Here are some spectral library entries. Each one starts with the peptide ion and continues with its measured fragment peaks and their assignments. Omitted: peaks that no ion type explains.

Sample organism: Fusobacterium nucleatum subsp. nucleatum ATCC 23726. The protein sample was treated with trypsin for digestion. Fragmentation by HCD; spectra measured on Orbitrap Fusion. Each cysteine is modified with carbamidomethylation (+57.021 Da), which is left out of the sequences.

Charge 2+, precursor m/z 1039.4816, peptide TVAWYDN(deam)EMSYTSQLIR
1620.720, 10 (y13);
1457.659, 16 (y12);
1342.631, 19 (y11);
1227.605, 13 (y10);
1098.562, 18 (y9);
967.523, 12 (y8);
880.489, 7 (y7);
717.426, 6 (y6);
616.378, 3 (y5);
401.287, 3 (y3);
288.204, 3 (y2);
272.161, 13 (b3);
244.166, 100 (a3);
201.124, 17 (b2);
175.119, 7 (y1);
173.129, 15 (a2);
159.092, 20 (imm(W))
Confidence: 0.99